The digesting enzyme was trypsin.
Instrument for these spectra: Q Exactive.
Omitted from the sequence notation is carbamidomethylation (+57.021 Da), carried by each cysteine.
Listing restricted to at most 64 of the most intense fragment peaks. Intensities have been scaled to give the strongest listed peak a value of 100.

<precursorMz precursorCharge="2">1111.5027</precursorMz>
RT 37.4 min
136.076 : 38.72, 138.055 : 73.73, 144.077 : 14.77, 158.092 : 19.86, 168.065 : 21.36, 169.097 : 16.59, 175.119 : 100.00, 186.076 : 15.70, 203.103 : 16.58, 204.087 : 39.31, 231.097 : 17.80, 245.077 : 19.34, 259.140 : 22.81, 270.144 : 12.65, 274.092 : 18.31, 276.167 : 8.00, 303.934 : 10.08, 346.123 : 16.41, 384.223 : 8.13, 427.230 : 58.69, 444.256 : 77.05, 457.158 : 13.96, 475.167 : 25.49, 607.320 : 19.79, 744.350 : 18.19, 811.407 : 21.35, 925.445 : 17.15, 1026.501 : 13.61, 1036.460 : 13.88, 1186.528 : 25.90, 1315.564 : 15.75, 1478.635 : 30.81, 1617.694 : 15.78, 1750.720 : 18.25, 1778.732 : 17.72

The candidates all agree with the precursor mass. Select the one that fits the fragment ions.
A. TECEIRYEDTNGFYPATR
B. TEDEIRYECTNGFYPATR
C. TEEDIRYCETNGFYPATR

Final answer: B, TEDEIRYECTNGFYPATR. Matched b and y fragment ions: 9 for A, 16 for B and 13 for C.

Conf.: 90%
Assignments: 175.119 y1+ | 276.167 y2+ | 444.256 y4+ | 607.320 y5+ | 811.407 y7+ | 925.445 y8+ | 1026.501 y9+ | 1186.528 y10+ | 1315.564 y11+ | 1478.635 y12+ | 231.097 b2+ | 346.123 b3+ | 475.167 b4+ | 744.350 b6+ | 1036.460 b8+ | 1778.732 b14+ | 158.092 y1-NH3+ | 259.140 y2-NH3+ | 427.230 y4-NH3+ | 457.158 b4-H2O+ | 203.103 a2+ | 169.097 int. PA | 245.077 int. ED | 270.144 int. PAT | 136.076 imm Y